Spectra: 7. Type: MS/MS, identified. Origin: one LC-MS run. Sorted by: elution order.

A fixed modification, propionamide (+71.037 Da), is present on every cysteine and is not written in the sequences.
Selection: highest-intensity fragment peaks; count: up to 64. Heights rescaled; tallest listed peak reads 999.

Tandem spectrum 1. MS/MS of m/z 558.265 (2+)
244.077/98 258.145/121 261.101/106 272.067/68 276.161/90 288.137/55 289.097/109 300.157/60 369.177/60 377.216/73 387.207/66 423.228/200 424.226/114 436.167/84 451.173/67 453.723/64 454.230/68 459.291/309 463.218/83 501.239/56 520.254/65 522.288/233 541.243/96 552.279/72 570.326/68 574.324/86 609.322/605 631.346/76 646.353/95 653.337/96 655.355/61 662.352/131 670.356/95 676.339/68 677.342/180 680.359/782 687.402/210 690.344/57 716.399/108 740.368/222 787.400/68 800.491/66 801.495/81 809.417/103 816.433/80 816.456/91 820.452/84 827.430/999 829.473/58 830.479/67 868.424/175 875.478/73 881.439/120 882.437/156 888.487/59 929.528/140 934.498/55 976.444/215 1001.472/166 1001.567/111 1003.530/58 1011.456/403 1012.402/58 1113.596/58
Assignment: NCFASVFEK (firm)
Modified residues: only the fixed ones
Chemical formula: C50H74N12O15S
Monoisotopic mass: 1114.5117 Da
Taxon: Homo sapiens
Order not fixed by the main ion series: F7-K9
Identified fragments: 423.228 y3, 522.288 y4, 609.322 y5, 680.359 y6, 827.430 y7, 1001.472 y8, 501.239 y8++, 289.097 b2, 436.167 b3, 258.145 y2-H2O, 662.352 y6-H2O, 809.417 y7-H2O, 272.067 b2-NH3, 261.101 a2, 463.218 internal SVFE

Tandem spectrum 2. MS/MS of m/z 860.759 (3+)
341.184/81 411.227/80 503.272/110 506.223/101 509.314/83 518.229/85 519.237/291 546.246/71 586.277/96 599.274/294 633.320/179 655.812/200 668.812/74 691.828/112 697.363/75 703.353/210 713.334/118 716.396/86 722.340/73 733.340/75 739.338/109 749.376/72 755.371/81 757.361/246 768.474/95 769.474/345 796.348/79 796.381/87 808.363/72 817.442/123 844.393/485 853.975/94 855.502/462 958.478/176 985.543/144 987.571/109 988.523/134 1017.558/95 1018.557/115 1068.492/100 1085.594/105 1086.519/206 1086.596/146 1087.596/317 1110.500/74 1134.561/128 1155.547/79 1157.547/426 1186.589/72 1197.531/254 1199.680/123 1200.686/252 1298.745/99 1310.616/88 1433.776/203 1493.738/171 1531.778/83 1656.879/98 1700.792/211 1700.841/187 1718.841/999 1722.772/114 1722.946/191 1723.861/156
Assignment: SIVQGCHNSAELIAEISTACTYK (good)
Modified residues: only the fixed ones
Chemical formula: C109H178N30O38S2
Monoisotopic mass: 2579.2360 Da
Taxon: Homo sapiens
Order not fixed by the main ion series: S1-H7, N8-A10, E15-I16, T18-C20, T21-K23
Identified fragments: 411.227 y3, 757.361 y6, 844.393 y7, 1086.519 y9, 1157.547 y10, 796.381 b7, 1068.492 b10, 1197.531 b11, 599.274 b11++, 1310.616 b12, 655.812 b12++, 739.338 y6-H2O, 703.353 b13-H2O++, 1718.841 b16-H2O

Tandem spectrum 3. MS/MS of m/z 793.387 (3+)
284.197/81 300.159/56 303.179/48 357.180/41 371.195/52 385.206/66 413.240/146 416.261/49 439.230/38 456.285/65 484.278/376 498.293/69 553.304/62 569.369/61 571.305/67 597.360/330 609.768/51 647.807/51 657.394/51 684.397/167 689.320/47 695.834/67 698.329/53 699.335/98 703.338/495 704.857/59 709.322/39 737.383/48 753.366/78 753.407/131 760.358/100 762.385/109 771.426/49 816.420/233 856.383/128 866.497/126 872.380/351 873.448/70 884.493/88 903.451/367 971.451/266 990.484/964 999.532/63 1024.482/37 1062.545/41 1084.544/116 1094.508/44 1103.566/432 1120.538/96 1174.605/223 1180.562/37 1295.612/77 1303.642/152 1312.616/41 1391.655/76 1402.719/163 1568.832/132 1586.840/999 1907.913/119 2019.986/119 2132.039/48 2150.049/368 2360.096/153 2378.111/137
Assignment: TDKNYSFPLNNLVCSYDSVK (good)
Modified residues: only the fixed ones
Chemical formula: C105H160N26O35S
Monoisotopic mass: 2377.1260 Da
Taxon: Homo sapiens
Order not fixed by the main ion series: T1-S6, P8-L9, S15-K20
Identified fragments: 698.329 y6, 872.380 y7, 971.451 y8, 1084.544 y9, 1312.616 y11, 709.322 b6, 856.383 b7, 1180.562 b10, 647.807 b11++, 753.366 y13-NH3++, 695.834 b12-NH3++

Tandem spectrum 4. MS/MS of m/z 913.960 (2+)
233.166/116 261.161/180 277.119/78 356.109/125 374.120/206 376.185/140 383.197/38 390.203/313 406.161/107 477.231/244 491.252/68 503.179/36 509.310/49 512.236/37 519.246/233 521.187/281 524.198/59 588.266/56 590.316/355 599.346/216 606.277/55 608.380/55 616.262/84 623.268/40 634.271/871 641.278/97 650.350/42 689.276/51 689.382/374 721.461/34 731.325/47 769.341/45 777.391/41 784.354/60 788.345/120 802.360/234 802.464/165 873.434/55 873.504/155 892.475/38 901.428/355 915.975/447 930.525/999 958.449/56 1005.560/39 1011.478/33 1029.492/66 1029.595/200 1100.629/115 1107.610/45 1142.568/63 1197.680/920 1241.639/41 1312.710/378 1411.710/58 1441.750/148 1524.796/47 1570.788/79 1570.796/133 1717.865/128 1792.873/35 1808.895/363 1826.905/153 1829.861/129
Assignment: QCIGTM(ox)TIEIDFLQK (good)
Modified residues: oxidation on M6
Chemical formula: C79H131N19O26S2
Monoisotopic mass: 1825.8954 Da
Taxon: Homo sapiens
Order not fixed by the main ion series: Q1-C2, G4-T7, E9-I10, D11-K15
Identified fragments: 650.350 y5, 892.475 y7, 1005.560 y8, 1411.710 y12, 1524.796 y13, 1826.905 precursor

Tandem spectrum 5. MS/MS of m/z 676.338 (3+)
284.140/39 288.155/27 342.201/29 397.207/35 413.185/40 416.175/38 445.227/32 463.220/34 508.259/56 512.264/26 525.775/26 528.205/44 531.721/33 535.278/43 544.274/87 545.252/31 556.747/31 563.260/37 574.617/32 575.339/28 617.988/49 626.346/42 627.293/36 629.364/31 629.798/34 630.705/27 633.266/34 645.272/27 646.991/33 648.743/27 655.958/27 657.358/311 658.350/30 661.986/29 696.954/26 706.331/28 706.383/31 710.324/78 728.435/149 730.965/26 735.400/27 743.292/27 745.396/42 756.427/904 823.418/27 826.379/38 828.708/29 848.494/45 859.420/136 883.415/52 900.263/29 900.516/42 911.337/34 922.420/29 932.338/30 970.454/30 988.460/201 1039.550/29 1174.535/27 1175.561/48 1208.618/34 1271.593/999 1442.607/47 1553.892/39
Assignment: KGGSDVLVPWEDSFLSYK (good)
Modified residues: none
Chemical formula: C94H139N21O29
Monoisotopic mass: 2026.0048 Da
Taxon: Homo sapiens
Order not fixed by the main ion series: K1-V6, D12-L15, S16-K18
Identified fragments: 397.207 y3, 859.420 y7, 988.460 y8, 1174.535 y9, 1271.593 y10, 544.274 b6, 657.358 b7, 756.427 b8, 1039.550 b10, 970.454 y8-H2O, 627.293 y10-H2O++, 629.364 a7, 284.140 internal PW, 413.185 internal PWE, 463.220 internal DSFL, 528.205 internal PWED

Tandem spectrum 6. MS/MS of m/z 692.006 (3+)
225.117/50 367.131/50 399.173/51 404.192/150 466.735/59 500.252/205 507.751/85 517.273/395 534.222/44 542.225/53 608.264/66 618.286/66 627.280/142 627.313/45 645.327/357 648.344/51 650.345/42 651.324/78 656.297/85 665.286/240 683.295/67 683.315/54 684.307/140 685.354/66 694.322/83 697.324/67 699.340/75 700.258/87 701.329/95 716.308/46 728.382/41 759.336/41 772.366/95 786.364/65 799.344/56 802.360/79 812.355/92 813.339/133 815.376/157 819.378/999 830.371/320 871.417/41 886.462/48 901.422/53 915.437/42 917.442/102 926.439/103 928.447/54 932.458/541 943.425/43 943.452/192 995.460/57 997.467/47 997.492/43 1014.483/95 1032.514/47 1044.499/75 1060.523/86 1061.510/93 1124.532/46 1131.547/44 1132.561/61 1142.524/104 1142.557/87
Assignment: EIGPNDGFLAQLCQLNDR (firm)
Modified residues: only the fixed ones
Chemical formula: C88H140N26O30S
Monoisotopic mass: 2072.9949 Da
Taxon: Homo sapiens
Order not fixed by the main ion series: E1-G7, N16-R18
Identified fragments: 404.192 y3, 517.273 y4, 645.327 y5, 819.378 y6, 932.458 y7, 466.735 y7++, 1060.523 y8, 1131.547 y9, 683.295 b7, 830.371 b8, 943.452 b9, 1014.483 b10, 1142.557 b11, 500.252 y4-NH3, 627.313 y5-H2O, 802.360 y6-NH3, 915.437 y7-NH3, 608.264 b6-H2O, 665.286 b7-H2O, 812.355 b8-H2O, 813.339 b8-NH3, 926.439 b9-NH3, 997.467 b10-NH3, 1124.532 b11-H2O

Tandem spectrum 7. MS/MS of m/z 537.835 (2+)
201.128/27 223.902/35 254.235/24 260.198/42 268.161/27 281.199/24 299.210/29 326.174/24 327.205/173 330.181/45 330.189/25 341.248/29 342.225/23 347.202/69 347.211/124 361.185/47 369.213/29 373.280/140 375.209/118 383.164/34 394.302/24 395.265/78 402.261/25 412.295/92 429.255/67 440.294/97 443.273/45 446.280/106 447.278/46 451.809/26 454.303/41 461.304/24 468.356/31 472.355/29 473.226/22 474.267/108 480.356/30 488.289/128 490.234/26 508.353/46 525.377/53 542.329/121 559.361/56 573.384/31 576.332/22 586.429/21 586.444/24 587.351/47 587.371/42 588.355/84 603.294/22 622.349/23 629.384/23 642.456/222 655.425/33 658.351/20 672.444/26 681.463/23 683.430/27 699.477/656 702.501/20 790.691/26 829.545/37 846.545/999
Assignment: DIFGGLVLLK (firm)
Modified residues: none
Chemical formula: C52H87N11O13
Monoisotopic mass: 1073.6485 Da
Taxon: Homo sapiens
Order not fixed by the main ion series: D1-I2, L9-K10
Identified fragments: 260.198 y2, 373.280 y3, 472.355 y4, 642.456 y6, 699.477 y7, 846.545 y8, 490.234 b5, 327.205 internal GGLV

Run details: This one is from Homo sapiens. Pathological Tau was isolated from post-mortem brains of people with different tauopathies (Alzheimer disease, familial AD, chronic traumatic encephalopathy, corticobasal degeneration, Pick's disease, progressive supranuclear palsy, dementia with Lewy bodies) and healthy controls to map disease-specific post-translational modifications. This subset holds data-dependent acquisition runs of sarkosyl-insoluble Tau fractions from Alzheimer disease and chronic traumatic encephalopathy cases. Conditions of this sample: material: cerebral cortex; clinical group: chronic traumatic encephalopathy; extract: sarkosyl-insoluble fraction. The proteins underwent trypsin digestion. Acquisition instrument: timsTOF Pro.